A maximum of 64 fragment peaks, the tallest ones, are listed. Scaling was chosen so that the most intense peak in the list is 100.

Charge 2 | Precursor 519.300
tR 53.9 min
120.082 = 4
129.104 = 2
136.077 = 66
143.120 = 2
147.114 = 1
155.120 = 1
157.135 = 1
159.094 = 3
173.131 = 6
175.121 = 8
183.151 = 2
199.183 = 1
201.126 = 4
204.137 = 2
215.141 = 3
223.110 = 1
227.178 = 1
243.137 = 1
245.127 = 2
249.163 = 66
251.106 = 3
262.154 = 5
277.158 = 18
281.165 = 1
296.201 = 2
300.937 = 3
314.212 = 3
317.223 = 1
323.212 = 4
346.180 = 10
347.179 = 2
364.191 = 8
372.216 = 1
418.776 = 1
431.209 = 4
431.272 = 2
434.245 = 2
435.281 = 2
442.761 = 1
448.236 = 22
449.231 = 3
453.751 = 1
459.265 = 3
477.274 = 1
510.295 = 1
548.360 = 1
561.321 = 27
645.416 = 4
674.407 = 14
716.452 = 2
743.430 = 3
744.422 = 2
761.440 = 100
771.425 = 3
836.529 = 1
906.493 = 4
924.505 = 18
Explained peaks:
| m/z | ion |
|---|---|
| 175.121 | y1 |
| 262.154 | y2 |
| 448.236 | y3 |
| 561.321 | y4 |
| 281.165 | y4++ |
| 674.407 | y5 |
| 761.440 | y6 |
| 924.505 | y7 |
| 277.158 | b2 |
| 364.191 | b3 |
| 477.274 | b4 |
| 245.127 | y2-NH3 |
| 431.209 | y3-NH3 |
| 743.430 | y6-H2O |
| 372.216 | y6-H2O++ |
| 906.493 | y7-H2O |
| 453.751 | y7-H2O++ |
| 346.180 | b3-H2O |
| 459.265 | b4-H2O |
| 249.163 | a2 |
| 510.295 | prec-H2O++ |
| 173.131 | SL-CO internal |
| 199.183 | LI-CO internal |
| 201.126 | SL internal |
| 223.110 | YS-CO internal |
| 227.178 | LI internal |
| 251.106 | YS internal |
| 296.201 | SLI-H2O internal |
| 314.212 | SLI internal |
| 136.077 | immonium Y |
| 159.094 | immonium W |
Top candidate: LYSLIWSR - 0.99
Mods: none
Intensity explained: 89%
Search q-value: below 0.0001

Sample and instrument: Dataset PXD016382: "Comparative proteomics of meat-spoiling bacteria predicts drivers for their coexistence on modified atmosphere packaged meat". Sample details: material: bacterial cells; medium: meat simulation medium; time: exponential growth phase. Protein cleavage by trypsin. Spectra from Q Exactive HF-X, fragmentation method HCD.